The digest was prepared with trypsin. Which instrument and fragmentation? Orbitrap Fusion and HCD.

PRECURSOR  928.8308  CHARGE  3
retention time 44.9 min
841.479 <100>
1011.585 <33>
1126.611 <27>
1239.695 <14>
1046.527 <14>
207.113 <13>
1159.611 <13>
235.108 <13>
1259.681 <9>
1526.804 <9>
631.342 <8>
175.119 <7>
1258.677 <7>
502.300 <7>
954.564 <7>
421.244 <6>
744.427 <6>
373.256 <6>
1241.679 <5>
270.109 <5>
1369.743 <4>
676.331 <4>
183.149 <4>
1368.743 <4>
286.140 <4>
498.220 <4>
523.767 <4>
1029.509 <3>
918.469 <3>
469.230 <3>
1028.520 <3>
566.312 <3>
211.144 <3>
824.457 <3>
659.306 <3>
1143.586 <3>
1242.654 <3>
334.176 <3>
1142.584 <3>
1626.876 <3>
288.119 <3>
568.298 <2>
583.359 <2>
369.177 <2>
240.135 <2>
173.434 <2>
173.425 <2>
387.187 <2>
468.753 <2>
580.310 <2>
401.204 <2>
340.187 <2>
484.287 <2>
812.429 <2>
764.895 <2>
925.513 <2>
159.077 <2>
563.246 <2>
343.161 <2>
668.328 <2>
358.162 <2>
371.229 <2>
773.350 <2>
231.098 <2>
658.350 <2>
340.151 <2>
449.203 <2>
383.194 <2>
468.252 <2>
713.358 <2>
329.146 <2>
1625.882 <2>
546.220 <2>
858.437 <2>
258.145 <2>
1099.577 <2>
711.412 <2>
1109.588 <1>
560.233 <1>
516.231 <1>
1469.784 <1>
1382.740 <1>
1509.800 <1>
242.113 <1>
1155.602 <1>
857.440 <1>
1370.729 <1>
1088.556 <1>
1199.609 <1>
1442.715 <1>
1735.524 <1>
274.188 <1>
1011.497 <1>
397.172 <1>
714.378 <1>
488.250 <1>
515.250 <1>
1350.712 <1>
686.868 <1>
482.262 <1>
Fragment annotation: 175.119 y1 | 274.188 y2 | 373.256 y3 | 502.300 y4 | 631.342 y5 | 744.427 y6 | 841.479 y7 | 421.244 y7++ | 954.564 y8 | 1011.585 y9 | 1126.611 y10 | 1239.695 y11 | 1368.743 y12 | 1469.784 y13 | 1526.804 y14 | 1625.882 y15 | 235.108 b2 | 334.176 b3 | 449.203 b4 | 563.246 b5 | 676.331 b6 | 918.469 b8 | 1046.527 b9 | 523.767 b9++ | 1159.611 b10 | 580.310 b10++ | 1258.677 b11 | 658.350 b12++ | 484.287 y4-H2O | 824.457 y7-NH3 | 1109.588 y10-NH3 | 546.220 b5-NH3 | 659.306 b6-NH3 | 773.350 b7-NH3 | 1028.520 b9-H2O | 1029.509 b9-NH3 | 515.250 b9-NH3++ | 1142.584 b10-NH3 | 207.113 a2 | 159.077 GT internal | 183.149 LP-CO internal | 211.144 LP internal | 231.098 TE internal | 240.135 VGT-H2O internal | 258.145 VGT internal | 270.109 GTE-H2O internal | 286.140 LDG internal | 288.119 GTE internal | 329.146 VDN internal | 340.151 ELD-H2O internal | 340.187 PLE internal | 343.161 DNL internal | 358.162 ELD internal | 371.229 IVGT internal | 383.194 DGLP internal | 387.187 VGTE internal | 401.204 GTEL internal | 469.230 PLEE internal | 568.298 PLEEV internal | 1143.586 b10-NH3 M+1 | 1259.681 b11 M+1 | 1369.743 y12 M+1 | 1626.876 y15 M+1
Proposed peptide: AYVDNLNKQIVGTELDGLPLEEVVR
Estimated confidence: confident
Alternatives: none found
Modifications: none
Chemical formula: C123H202N32O41
Mass error: +0.0 ppm
Explained intensity: 86%
Bond coverage: 22 of 24
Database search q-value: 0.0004
Measured neutral mass: 2783.471 Da